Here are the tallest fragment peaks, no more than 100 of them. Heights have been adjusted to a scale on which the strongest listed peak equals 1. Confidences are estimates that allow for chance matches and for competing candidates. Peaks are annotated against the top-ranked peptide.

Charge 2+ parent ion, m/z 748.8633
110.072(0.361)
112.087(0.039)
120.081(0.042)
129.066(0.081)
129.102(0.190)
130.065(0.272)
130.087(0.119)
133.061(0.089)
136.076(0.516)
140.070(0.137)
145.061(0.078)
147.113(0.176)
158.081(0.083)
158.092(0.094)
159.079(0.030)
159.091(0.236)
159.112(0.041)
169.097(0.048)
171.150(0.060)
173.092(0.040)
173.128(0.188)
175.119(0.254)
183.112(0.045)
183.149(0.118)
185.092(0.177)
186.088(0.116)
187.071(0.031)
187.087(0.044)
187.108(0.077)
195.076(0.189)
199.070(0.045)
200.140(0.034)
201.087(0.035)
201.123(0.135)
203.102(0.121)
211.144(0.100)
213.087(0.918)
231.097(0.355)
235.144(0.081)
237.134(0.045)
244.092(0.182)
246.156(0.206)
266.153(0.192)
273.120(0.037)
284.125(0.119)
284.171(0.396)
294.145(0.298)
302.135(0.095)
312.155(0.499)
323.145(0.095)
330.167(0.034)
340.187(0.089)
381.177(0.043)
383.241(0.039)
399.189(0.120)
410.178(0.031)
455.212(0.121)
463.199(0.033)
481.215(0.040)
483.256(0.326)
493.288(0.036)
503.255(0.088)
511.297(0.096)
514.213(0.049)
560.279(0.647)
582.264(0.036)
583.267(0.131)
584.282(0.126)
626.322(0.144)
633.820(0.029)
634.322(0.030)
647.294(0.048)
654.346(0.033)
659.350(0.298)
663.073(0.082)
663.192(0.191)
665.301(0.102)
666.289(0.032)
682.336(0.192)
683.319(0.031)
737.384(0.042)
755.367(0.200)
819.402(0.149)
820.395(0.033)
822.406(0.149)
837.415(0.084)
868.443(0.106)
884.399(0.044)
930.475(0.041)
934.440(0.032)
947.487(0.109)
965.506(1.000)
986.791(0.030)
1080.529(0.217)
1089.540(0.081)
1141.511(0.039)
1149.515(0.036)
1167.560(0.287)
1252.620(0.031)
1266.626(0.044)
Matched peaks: 965.506 y8, 213.087 b2-H2O, 312.155 b3-H2O, 284.171 y2, 110.072 imm. H, 231.097 b2, 483.256 y8++, 1167.560 y10, 1080.529 y9, 755.367 y6, 682.336 internal PLEDQV, 129.102 y1-H2O, 173.128 internal TV-CO, 244.092 internal DQ, 147.113 y1, 626.322 y5, 201.123 internal TV, 584.282 y10++, 203.102 a2, 455.212 internal DPLE, 399.189 b4-H2O, 130.087 y1-NH3, 284.125 internal VSD-H2O, 183.149 internal PL-CO, 947.487 y8-H2O, 868.443 y7, 211.144 internal PL, 511.297 y4, 302.135 internal VSD, 340.187 internal PLE, 187.108 internal VS, 514.213 b5-H2O, 169.097 internal VS-H2O, 237.134 internal VH, 183.112 internal TV-H2O, 1266.626 y11, 159.112 internal VS-CO, 383.241 y3, 493.288 y4-H2O, 330.167 b3, 634.322 y11++ M+1, 633.820 y11++
Best hit: ETVSDPLEDQVHK
Reliability: 0.99
Modified residues: none | Formula: C63H101N17O25 | Precursor error: -2.3 ppm | Explained intensity: 55% | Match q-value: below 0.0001 | Residues whose order the peaks leave open: E1-T2

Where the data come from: The proteins had been digested by trypsin. The measurements were made on Q Exactive.